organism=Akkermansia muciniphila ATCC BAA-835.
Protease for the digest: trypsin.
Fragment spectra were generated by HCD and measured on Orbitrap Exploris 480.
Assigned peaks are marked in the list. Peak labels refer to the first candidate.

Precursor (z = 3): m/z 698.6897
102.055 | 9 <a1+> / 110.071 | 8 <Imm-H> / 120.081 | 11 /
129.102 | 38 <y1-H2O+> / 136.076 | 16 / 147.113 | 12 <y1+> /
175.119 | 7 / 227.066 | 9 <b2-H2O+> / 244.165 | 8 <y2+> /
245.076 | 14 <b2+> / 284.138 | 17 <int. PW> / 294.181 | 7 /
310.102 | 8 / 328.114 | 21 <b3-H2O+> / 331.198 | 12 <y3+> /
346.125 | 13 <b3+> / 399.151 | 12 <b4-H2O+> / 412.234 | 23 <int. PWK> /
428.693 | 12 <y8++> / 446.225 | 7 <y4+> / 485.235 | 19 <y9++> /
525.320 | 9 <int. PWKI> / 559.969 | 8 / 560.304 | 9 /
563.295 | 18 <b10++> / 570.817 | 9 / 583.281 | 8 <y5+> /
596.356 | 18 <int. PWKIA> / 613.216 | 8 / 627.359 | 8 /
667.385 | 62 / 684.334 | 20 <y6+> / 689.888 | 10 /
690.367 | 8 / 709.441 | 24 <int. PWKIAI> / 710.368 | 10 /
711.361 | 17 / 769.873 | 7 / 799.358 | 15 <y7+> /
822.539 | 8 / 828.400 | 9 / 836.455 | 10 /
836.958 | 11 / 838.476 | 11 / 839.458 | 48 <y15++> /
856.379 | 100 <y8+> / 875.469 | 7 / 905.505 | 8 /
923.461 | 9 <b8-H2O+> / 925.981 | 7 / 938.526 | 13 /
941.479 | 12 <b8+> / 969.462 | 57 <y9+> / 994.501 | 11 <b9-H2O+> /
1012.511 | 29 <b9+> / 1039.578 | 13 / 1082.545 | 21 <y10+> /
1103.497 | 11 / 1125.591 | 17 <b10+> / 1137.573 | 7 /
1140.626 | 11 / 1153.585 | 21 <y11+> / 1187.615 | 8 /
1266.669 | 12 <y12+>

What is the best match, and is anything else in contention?
1. EDTAPWKIAIIGDTHDSPK	0.99

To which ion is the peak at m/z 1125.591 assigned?
m/z 1125.591 is identified as b10+, representing the first 10 residues (EDTAPWKIAI), charge 1+.

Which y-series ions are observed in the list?
y1, y2, y3, y4, y5, y6, y7, y8, y9, y10, y11, y12 and y15.